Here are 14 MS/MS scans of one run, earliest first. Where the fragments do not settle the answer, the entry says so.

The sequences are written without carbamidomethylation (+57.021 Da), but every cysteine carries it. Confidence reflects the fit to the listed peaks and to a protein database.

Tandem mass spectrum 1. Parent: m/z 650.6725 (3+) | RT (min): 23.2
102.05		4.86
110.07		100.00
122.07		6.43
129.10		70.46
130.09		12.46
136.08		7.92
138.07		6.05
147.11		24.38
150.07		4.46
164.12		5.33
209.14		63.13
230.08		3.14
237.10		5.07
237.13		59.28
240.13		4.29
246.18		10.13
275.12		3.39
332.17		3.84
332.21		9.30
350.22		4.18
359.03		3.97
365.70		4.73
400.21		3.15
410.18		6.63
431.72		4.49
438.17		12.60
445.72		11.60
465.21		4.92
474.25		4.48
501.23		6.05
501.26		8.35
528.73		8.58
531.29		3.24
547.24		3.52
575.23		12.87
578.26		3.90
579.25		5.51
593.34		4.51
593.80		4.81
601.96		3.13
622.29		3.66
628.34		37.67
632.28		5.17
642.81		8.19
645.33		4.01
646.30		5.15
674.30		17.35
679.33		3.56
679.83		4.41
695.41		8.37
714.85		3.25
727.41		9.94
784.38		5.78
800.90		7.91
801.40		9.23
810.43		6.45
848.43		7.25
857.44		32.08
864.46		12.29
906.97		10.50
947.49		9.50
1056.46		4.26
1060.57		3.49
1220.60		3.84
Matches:
1. HVLTAAHCIHDGKTYVK (99%)
Peak labels:
m/z 110.07: imm(H)
m/z 129.10: y1-H2O
m/z 130.09: y1-NH3
m/z 136.08: imm(Y)
m/z 147.11: y1
m/z 209.14: a2
m/z 237.13: b2
m/z 246.18: y2
m/z 332.21: b3-H2O
m/z 350.22: b3
m/z 365.70: b7^2
m/z 445.72: b8^2
m/z 474.25: y8^2
m/z 593.34: b6
m/z 679.33: y11^2
m/z 679.83: y11^2 isotope
m/z 695.41: y6
m/z 714.85: y12^2
m/z 800.90: y14^2
m/z 801.40: y14^2 isotope
m/z 810.43: y7
m/z 848.43: y15-H2O^2
m/z 857.44: y15^2
m/z 906.97: y16^2
m/z 947.49: y8
m/z 1060.57: y9
m/z 1220.60: y10

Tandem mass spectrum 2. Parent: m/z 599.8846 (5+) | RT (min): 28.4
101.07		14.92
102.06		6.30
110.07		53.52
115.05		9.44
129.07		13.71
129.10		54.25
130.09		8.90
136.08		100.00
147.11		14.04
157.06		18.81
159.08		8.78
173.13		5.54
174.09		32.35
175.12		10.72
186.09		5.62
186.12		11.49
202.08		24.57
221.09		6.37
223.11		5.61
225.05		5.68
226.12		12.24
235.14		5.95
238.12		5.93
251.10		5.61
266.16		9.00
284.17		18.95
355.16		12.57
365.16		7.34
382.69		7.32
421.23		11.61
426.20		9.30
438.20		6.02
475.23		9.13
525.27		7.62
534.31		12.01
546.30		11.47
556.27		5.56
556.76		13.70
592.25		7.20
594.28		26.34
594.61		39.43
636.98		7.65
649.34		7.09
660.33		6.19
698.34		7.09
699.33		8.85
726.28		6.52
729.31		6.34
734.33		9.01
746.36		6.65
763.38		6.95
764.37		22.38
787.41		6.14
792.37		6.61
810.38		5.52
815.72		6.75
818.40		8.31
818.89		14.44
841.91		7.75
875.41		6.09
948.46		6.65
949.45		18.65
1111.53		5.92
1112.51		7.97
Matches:
1. NSSYVHGGVDASGKPQEAVYGQN[+0.9840]DIHHK (70%)
2. NSSYVHGGVDASGKPQEAVYGQ[+0.9840]NDIHHK (20%)
Peak labels under the best match:
m/z 101.07: imm(Q)
m/z 102.06: imm(E)
m/z 110.07: imm(H)
m/z 115.05: internal GG
m/z 129.10: y1-H2O
m/z 130.09: y1-NH3
m/z 136.08: imm(Y)
m/z 147.11: y1
m/z 159.08: internal AS
m/z 174.09: a2
m/z 186.09: internal GQ
m/z 186.12: internal GK
m/z 202.08: b2
m/z 221.09: internal YG
m/z 223.11: internal SY-CO
m/z 226.12: internal PQ
m/z 251.10: internal SY
m/z 266.16: y2-H2O
m/z 284.17: y2
m/z 355.16: internal PQE
m/z 382.69: y6^2
m/z 421.23: y3
m/z 426.20: internal PQEA
m/z 438.20: y7-NH3^2
m/z 475.23: y8^2
m/z 525.27: internal PQEAV
m/z 534.31: y4
m/z 556.76: y9^2
m/z 636.98: y17^3
m/z 649.34: y5
m/z 746.36: y6-H2O
m/z 764.37: y6
m/z 810.38: y14-NH3^2
m/z 815.72: y23^3
m/z 818.89: y14^2
m/z 875.41: y7-NH3
m/z 949.45: y8
m/z 1112.51: y9

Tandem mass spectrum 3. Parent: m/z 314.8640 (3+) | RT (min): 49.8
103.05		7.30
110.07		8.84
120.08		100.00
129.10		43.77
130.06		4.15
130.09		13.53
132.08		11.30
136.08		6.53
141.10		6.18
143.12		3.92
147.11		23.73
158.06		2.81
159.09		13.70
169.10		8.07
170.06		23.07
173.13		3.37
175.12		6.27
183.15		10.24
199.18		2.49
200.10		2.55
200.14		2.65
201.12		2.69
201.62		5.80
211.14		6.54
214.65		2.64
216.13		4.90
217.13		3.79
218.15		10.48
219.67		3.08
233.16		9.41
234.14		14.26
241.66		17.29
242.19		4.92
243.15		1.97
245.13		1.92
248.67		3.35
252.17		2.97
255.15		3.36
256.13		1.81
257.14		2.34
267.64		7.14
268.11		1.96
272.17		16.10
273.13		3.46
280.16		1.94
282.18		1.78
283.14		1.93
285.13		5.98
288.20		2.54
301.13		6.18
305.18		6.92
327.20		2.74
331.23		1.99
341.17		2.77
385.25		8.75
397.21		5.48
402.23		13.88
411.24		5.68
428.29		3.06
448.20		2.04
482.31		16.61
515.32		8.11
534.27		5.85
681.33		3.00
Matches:
1. WLKLPASK (99%)
Peak labels:
m/z 129.10: y1-H2O
m/z 130.09: y1-NH3
m/z 147.11: y1
m/z 159.09: imm(W)
m/z 201.62: y4^2
m/z 216.13: y2-H2O
m/z 234.14: y2
m/z 256.13: internal PAS
m/z 282.18: internal LPA
m/z 305.18: y3
m/z 402.23: y4
m/z 411.24: b3-NH3
m/z 515.32: y5

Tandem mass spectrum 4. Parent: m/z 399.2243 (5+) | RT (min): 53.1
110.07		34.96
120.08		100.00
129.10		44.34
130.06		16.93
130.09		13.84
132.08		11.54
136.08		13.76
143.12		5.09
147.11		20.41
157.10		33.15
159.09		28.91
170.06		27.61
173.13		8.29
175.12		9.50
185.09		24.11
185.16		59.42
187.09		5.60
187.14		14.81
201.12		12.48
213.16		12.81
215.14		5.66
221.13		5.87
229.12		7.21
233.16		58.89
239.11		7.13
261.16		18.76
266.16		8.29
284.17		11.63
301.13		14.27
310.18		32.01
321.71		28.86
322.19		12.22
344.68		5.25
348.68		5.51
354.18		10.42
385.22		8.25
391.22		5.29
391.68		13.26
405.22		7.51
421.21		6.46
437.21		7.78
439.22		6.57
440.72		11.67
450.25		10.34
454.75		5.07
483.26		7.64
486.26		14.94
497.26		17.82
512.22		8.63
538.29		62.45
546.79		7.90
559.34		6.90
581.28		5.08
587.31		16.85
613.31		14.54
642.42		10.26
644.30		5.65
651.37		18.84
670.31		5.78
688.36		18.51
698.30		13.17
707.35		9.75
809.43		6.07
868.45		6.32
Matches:
1. VIPSPFKHADIVTTTTHK (90%)
Peak labels:
m/z 110.07: imm(H)
m/z 120.08: imm(F)
m/z 129.10: y1-H2O
m/z 130.09: y1-NH3
m/z 147.11: y1
m/z 185.16: a2
m/z 213.16: b2
m/z 266.16: y2-H2O
m/z 284.17: y2
m/z 344.68: y6^2
m/z 385.22: y3
m/z 437.21: internal HADI
m/z 486.26: y4
m/z 538.29: b10-NH3^2
m/z 546.79: b10^2
m/z 587.31: y5
m/z 688.36: y6

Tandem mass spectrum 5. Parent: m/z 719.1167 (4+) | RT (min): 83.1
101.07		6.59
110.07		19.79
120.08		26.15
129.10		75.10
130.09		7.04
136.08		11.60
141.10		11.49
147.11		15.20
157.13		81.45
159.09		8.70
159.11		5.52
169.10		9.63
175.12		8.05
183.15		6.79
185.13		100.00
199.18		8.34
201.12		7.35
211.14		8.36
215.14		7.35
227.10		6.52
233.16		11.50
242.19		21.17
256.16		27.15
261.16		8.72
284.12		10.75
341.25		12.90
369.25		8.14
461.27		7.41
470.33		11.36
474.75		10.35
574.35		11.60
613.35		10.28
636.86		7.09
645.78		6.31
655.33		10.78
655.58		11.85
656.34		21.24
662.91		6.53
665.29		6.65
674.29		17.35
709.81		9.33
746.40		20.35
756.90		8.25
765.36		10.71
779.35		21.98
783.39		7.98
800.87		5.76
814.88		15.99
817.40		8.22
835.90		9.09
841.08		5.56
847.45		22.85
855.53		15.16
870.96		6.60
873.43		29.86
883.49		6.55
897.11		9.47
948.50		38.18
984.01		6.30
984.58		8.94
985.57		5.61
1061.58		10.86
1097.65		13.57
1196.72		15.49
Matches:
1. ALAPADLMEHHSGSQGPLLTTGDLGKEK (90%)
Peak labels:
m/z 101.07: imm(Q)
m/z 110.07: imm(H)
m/z 129.10: y1-H2O
m/z 130.09: y1-NH3
m/z 141.10: internal AP-CO
m/z 147.11: y1
m/z 157.13: a2
m/z 169.10: internal AP
m/z 183.15: internal PL-CO
m/z 185.13: b2
m/z 211.14: internal PL
m/z 215.14: internal LT
m/z 256.16: b3
m/z 284.12: internal PAD
m/z 461.27: y4
m/z 474.75: y9^2
m/z 574.35: y5
m/z 655.33: y25^4
m/z 655.58: y25^4 isotope
m/z 746.40: y7
m/z 817.40: y23^3
m/z 841.08: y24^3
m/z 847.45: y8
m/z 873.43: y25^3
m/z 897.11: y26^3
m/z 948.50: y9
m/z 1061.58: y10

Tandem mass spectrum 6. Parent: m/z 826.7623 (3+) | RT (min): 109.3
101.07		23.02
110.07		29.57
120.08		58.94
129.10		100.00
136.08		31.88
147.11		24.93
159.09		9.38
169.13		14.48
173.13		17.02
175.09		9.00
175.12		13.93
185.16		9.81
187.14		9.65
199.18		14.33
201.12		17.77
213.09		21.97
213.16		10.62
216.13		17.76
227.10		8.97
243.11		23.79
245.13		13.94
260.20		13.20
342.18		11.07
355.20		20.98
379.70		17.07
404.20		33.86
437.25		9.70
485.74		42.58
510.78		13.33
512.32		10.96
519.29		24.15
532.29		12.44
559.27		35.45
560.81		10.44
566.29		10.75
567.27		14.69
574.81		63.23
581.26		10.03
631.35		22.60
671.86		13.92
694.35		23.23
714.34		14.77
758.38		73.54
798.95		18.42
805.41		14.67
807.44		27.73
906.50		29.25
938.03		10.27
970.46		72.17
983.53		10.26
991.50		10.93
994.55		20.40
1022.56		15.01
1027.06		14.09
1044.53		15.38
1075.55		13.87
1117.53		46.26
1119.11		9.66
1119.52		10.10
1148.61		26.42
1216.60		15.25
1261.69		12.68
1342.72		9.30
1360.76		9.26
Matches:
1. IDTHNIIVNQLVFPDPEKPCK via the M+1 peak (90%)
Peak labels:
m/z 101.07: imm(Q)
m/z 110.07: imm(H)
m/z 120.08: imm(F)
m/z 129.10: y1-H2O
m/z 147.11: y1
m/z 185.16: internal IV-CO
m/z 201.12: a2
m/z 213.09: internal PD
m/z 213.16: internal IV
m/z 227.10: internal PE
m/z 243.11: internal NQ
m/z 342.18: internal VNQ
m/z 355.20: internal PEK
m/z 379.70: y6^2
m/z 404.20: y3
m/z 485.74: y8^2
m/z 510.78: b9^2
m/z 532.29: y4
m/z 559.27: y9^2
m/z 566.29: b10-NH3^2
m/z 567.27: internal PDPEK
m/z 574.81: b10^2
m/z 581.26: b5
m/z 631.35: b11^2
m/z 694.35: b6
m/z 758.38: y6
m/z 807.44: b7
m/z 906.50: b8
m/z 970.46: y8
m/z 1117.53: y9
m/z 1148.61: b10
m/z 1216.60: y10
m/z 1261.69: b11
m/z 1360.76: b12

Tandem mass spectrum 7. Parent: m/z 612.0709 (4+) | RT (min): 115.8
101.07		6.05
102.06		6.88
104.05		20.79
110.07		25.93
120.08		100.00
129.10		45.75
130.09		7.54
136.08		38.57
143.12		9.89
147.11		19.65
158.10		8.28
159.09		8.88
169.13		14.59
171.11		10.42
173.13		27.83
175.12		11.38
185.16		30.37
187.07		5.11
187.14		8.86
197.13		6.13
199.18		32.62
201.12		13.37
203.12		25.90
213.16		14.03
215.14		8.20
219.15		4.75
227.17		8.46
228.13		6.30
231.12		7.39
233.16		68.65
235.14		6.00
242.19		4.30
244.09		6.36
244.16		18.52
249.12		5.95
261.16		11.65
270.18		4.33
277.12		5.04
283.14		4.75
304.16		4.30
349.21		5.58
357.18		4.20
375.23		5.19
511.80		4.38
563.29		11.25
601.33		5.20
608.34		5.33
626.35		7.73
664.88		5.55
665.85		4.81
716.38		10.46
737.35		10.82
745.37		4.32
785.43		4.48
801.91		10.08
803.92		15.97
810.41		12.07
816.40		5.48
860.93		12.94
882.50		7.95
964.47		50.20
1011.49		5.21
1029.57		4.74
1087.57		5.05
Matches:
1. IVGLDQVTGMTETAFGSAYKTKK (99%)
Peak labels:
m/z 101.07: imm(Q)
m/z 102.06: imm(E)
m/z 104.05: imm(M)
m/z 120.08: imm(F)
m/z 129.10: y1-H2O
m/z 130.09: y1-NH3
m/z 136.08: imm(Y)
m/z 147.11: y1
m/z 185.16: a2
m/z 213.16: b2
m/z 242.19: a3
m/z 244.16: y4-NH3^2
m/z 270.18: b3
m/z 357.18: internal LDQ
m/z 601.33: y11^2
m/z 608.34: b6-H2O
m/z 626.35: b6
m/z 665.85: y12^2
m/z 716.38: y13^2
m/z 810.41: y15^2
m/z 860.93: y16^2
m/z 882.50: y8
m/z 1029.57: y9

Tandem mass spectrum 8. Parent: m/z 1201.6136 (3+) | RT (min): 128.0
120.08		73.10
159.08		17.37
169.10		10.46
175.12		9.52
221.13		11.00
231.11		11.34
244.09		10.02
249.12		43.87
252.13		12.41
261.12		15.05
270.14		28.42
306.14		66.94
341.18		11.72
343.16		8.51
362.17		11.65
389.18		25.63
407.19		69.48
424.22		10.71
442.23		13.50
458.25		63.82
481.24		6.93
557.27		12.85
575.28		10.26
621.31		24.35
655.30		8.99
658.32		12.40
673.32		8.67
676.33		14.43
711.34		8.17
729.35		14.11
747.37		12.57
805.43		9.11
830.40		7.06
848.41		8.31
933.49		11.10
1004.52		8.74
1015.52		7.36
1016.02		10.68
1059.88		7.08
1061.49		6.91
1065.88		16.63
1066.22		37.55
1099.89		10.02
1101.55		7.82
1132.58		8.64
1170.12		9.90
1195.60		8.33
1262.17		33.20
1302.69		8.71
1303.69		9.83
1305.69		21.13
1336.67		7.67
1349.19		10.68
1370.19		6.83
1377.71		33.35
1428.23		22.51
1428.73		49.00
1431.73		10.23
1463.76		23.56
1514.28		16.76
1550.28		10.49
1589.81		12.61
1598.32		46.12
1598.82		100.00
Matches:
1. SAFTPATATGSSPSPVLGQGEKVEGLQAQALYPWR via the M+1 peak (90%)
Peak labels:
m/z 120.08: imm(F)
m/z 159.08: b2
m/z 169.10: internal PA
m/z 175.12: y1
m/z 221.13: internal FT-CO
m/z 231.11: internal FT-H2O
m/z 249.12: internal FT
m/z 252.13: internal TPA-H2O
m/z 261.12: internal YP
m/z 270.14: internal TPA
m/z 306.14: b3
m/z 341.18: internal PATA
m/z 389.18: b4-H2O
m/z 407.19: b4
m/z 442.23: internal PATAT
m/z 458.25: y3
m/z 557.27: b6-H2O
m/z 575.28: b6
m/z 621.31: y4
m/z 658.32: b7-H2O
m/z 676.33: b7
m/z 729.35: b8-H2O
m/z 747.37: b8
m/z 805.43: y6
m/z 830.40: b9-H2O
m/z 848.41: b9
m/z 933.49: y7
m/z 1004.52: y8
m/z 1015.52: y18^2
m/z 1016.02: y18^2 isotope
m/z 1061.49: b12-H2O
m/z 1132.58: y9
m/z 1170.12: y21^2
m/z 1195.60: precursor-NH3^3
m/z 1262.17: y23^2
m/z 1302.69: y11
m/z 1303.69: y11 isotope
m/z 1305.69: y24^2
m/z 1349.19: y25^2
m/z 1377.71: y26^2
m/z 1428.23: y27^2
m/z 1428.73: y27^2 isotope
m/z 1431.73: y12
m/z 1463.76: y28^2
m/z 1514.28: y29^2
m/z 1589.81: y31-NH3^2
m/z 1598.32: y31^2
m/z 1598.82: y31^2 isotope

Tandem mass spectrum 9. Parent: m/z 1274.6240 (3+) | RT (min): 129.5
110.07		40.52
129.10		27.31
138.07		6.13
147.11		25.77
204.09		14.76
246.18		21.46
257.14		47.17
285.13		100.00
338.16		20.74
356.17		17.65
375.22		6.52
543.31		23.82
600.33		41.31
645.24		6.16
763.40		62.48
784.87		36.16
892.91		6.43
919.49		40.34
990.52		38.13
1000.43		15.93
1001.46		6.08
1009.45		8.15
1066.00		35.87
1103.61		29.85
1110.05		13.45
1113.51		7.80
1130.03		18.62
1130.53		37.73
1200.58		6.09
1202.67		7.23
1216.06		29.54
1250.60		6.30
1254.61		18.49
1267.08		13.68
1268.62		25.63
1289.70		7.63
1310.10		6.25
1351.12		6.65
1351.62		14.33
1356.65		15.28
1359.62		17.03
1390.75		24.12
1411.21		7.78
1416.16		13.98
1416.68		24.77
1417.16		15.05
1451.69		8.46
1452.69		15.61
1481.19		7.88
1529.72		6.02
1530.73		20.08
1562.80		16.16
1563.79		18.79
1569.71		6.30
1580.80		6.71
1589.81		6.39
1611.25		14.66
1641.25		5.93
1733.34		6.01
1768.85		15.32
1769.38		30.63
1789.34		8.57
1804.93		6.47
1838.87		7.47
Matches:
1. HFACEQNLLSRPDGSASFLQGDTSVLAGVYGPAEVK via the M+1 peak (90%)
Peak labels:
m/z 110.07: imm(H)
m/z 129.10: y1-H2O
m/z 147.11: y1
m/z 246.18: y2
m/z 257.14: a2
m/z 285.13: b2
m/z 338.16: b3-H2O
m/z 356.17: b3
m/z 375.22: y3
m/z 543.31: y5
m/z 600.33: y6
m/z 645.24: b5
m/z 763.40: y7
m/z 784.87: b13^2
m/z 919.49: y9
m/z 990.52: y10
m/z 1000.43: b8
m/z 1009.45: b18^2
m/z 1066.00: b19^2
m/z 1103.61: y11
m/z 1113.51: b9
m/z 1130.03: b20^2
m/z 1130.53: b20^2 isotope
m/z 1202.67: y12
m/z 1216.06: b22^2
m/z 1268.62: precursor-NH3^3
m/z 1289.70: y13
m/z 1310.10: b24^2
m/z 1351.12: b25-NH3^2
m/z 1351.62: b25-NH3^2 isotope
m/z 1356.65: b11
m/z 1359.62: b25^2
m/z 1390.75: y14
m/z 1411.21: y28^2
m/z 1416.16: b26^2
m/z 1451.69: b27^2
m/z 1529.72: b29^2
m/z 1562.80: y16
m/z 1563.79: y16 isotope
m/z 1611.25: b30^2
m/z 1733.34: y33^2
m/z 1768.85: y34^2

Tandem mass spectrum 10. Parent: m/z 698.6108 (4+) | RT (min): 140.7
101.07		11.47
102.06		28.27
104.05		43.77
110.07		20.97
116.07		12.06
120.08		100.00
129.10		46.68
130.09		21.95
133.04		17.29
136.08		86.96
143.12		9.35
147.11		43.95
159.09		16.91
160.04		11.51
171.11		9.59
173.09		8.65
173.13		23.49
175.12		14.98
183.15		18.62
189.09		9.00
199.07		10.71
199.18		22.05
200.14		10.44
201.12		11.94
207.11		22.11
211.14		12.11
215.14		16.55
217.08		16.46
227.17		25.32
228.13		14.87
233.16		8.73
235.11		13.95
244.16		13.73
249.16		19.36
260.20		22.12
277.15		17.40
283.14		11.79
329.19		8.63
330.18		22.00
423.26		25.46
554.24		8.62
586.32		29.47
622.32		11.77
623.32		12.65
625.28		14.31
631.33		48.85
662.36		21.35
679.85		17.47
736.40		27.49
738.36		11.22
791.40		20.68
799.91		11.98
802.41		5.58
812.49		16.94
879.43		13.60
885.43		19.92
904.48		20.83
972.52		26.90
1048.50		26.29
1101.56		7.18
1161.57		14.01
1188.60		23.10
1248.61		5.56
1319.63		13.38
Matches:
1. KTPHLVNLNEDPLMSECLLYYIK via the M+1 peak (90%)
Peak labels:
m/z 102.06: imm(E)
m/z 104.05: imm(M)
m/z 110.07: imm(H)
m/z 129.10: y1-H2O
m/z 130.09: y1-NH3
m/z 133.04: imm(C(cam))
m/z 136.08: imm(Y)
m/z 147.11: y1
m/z 260.20: y2
m/z 423.26: y3
m/z 586.32: y4
m/z 622.32: b11-H2O^2
m/z 631.33: b11^2
m/z 679.85: b12^2
m/z 736.40: b13^2
m/z 812.49: y6
m/z 972.52: y7
m/z 1101.56: y8
m/z 1188.60: y9
m/z 1319.63: y10

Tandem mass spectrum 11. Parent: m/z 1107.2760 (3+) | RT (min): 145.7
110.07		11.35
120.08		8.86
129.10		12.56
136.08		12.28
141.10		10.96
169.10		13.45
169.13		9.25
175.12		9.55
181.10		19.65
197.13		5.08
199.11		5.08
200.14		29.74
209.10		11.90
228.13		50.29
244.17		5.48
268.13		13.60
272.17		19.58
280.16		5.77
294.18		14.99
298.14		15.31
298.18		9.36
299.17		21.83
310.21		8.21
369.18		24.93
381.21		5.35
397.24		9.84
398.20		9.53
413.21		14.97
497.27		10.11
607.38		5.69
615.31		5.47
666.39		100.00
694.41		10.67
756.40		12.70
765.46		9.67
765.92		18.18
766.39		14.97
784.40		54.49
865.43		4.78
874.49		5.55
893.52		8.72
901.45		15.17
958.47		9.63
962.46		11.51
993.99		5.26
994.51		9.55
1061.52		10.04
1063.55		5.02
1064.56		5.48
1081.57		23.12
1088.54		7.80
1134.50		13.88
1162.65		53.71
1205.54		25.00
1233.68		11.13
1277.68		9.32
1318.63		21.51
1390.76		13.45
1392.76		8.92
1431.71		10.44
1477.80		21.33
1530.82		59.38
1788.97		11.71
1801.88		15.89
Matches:
1. HAPTYTIPLSPVLSPTLPAEAPTAQVPPSLPR via the M+1 peak (90%)
Peak labels:
m/z 110.07: imm(H)
m/z 136.08: imm(Y)
m/z 141.10: internal AP-CO
m/z 169.10: internal AP
m/z 169.13: internal PV-CO
m/z 175.12: y1
m/z 181.10: internal PT-H2O
m/z 197.13: internal PV
m/z 199.11: internal PT
m/z 209.10: b2
m/z 228.13: y4-NH3^2
m/z 272.17: y2
m/z 280.16: internal PLS-H2O
m/z 294.18: internal VPP
m/z 298.14: internal PAE
m/z 298.18: internal PLS
m/z 299.17: internal AQV
m/z 310.21: internal PVL
m/z 369.18: internal PAEA
m/z 381.21: internal VPPS
m/z 397.24: internal LSPV
m/z 398.20: internal PTAQ
m/z 497.27: internal PTAQV
m/z 607.38: internal PLSPVL
m/z 666.39: y6
m/z 756.40: a7
m/z 765.46: y7
m/z 765.92: y15^2
m/z 766.39: b7-H2O
m/z 784.40: b7
m/z 893.52: y8
m/z 1063.55: b10-H2O
m/z 1064.56: b10-H2O isotope
m/z 1081.57: b10
m/z 1162.65: y11
m/z 1233.68: y12
m/z 1277.68: b12
m/z 1390.76: b13
m/z 1477.80: b14
m/z 1530.82: y15

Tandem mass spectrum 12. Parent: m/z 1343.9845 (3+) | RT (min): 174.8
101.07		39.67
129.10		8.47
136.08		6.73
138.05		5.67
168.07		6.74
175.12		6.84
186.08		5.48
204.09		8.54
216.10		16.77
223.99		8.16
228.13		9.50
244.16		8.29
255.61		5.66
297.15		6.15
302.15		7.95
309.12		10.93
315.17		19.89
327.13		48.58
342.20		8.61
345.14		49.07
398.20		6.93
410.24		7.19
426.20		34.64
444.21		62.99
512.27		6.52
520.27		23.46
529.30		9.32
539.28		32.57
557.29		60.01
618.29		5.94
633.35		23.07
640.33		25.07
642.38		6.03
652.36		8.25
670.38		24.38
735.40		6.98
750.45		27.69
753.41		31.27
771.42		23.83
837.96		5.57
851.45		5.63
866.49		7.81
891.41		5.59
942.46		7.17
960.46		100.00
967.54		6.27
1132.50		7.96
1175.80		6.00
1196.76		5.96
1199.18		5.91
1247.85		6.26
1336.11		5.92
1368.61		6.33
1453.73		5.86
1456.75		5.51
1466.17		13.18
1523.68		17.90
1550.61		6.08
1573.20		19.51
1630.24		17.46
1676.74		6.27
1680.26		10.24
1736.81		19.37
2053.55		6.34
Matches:
1. ESQVLLTLTNPVENLTHVTLFECEEGDPDDINSTAK via the M+1 peak (90%)
Peak labels:
m/z 101.07: imm(Q)
m/z 129.10: y1-H2O
m/z 216.10: internal SQ
m/z 228.13: internal QV
m/z 297.15: internal SQV-H2O
m/z 315.17: internal SQV
m/z 327.13: b3-H2O
m/z 345.14: b3
m/z 426.20: b4-H2O
m/z 444.21: b4
m/z 520.27: y5
m/z 529.30: a5
m/z 539.28: b5-H2O
m/z 557.29: b5
m/z 633.35: y6
m/z 642.38: a6
m/z 652.36: b6-H2O
m/z 670.38: b6
m/z 753.41: b7-H2O
m/z 771.42: b7
m/z 866.49: b8-H2O
m/z 942.46: y9-H2O
m/z 960.46: y9
m/z 967.54: b9-H2O
m/z 1132.50: y11
m/z 1550.61: y14
m/z 1573.20: y28^2
m/z 1680.26: y30^2
m/z 1736.81: y31^2

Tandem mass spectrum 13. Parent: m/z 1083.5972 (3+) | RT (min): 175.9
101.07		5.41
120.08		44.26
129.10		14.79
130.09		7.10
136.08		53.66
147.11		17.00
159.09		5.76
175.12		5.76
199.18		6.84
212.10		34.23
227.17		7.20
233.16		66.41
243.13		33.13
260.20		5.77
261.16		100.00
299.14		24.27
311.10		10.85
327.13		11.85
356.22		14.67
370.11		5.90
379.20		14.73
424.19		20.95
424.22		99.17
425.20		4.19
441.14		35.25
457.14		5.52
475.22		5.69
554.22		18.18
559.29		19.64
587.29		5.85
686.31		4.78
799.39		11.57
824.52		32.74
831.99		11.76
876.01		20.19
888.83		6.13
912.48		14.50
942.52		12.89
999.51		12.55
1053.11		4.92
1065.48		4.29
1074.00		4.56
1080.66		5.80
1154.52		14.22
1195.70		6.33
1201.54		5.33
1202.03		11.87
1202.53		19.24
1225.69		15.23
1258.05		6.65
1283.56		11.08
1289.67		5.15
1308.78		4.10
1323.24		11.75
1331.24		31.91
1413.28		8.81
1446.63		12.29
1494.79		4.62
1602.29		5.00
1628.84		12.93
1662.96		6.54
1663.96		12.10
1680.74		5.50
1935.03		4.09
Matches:
1. FIYYPNPTFELLSPTGVLDQKPGSPIILK via the M+1 peak (90%)
Peak labels:
m/z 101.07: imm(Q)
m/z 120.08: imm(F)
m/z 129.10: y1-H2O
m/z 130.09: y1-NH3
m/z 136.08: imm(Y)
m/z 147.11: y1
m/z 199.18: internal LL-CO
m/z 212.10: internal PN
m/z 227.17: internal LL
m/z 233.16: a2
m/z 243.13: internal EL
m/z 260.20: y2
m/z 261.16: b2
m/z 299.14: internal YY-CO
m/z 327.13: internal YY
m/z 356.22: internal ELL
m/z 424.22: b3
m/z 475.22: internal PTFE
m/z 559.29: a4
m/z 587.29: b4
m/z 686.31: internal PNPTFE
m/z 824.52: y8
m/z 831.99: y16^2
m/z 1053.11: y20^2
m/z 1080.66: y10
m/z 1195.70: y11
m/z 1225.69: y23^2
m/z 1289.67: b23^2
m/z 1308.78: y12
m/z 1331.24: y25^2
m/z 1494.79: b27^2
m/z 1662.96: y16
m/z 1663.96: y16 isotope

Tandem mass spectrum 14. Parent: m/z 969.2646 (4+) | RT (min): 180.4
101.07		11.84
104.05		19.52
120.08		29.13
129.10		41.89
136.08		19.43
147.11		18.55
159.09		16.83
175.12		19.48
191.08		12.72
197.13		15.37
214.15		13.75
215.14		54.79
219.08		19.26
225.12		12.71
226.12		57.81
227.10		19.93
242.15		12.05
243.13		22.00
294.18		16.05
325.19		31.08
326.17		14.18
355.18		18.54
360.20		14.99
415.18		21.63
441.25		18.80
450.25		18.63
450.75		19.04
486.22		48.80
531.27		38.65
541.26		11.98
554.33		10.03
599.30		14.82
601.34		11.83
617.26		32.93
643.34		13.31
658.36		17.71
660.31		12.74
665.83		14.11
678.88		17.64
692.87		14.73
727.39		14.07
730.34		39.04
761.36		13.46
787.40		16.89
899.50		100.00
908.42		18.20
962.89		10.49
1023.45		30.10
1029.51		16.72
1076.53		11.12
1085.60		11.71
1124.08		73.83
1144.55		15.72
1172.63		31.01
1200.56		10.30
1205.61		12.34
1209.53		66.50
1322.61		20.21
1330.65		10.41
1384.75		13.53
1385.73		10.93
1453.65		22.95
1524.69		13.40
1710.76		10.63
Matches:
1. ELPQVSFVKLEAEGVPEVSEKYEISSVPTFLFFK via the M+1 peak (90%)
Peak labels:
m/z 101.07: imm(Q)
m/z 120.08: imm(F)
m/z 129.10: y1-H2O
m/z 136.08: imm(Y)
m/z 147.11: y1
m/z 215.14: a2
m/z 225.12: b2-H2O
m/z 243.13: b2
m/z 294.18: y2
m/z 325.19: internal PQV
m/z 326.17: internal VPE
m/z 441.25: y3
m/z 450.25: y7^2
m/z 450.75: y7^2 isotope
m/z 554.33: y4
m/z 658.36: internal PQVSFV
m/z 899.50: y7
m/z 1085.60: y9
m/z 1124.08: y19^2
m/z 1172.63: y10

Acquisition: The biological source of the sample is Homo sapiens. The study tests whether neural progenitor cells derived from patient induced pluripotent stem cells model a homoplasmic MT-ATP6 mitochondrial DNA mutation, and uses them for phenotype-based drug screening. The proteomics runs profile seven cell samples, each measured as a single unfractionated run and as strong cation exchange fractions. The sample: method: strong cation exchange fractionation; extract: strong cation exchange peptide fraction; fraction: SCX fraction X. The proteins were cleaved with trypsin. Peptides were fragmented with HCD.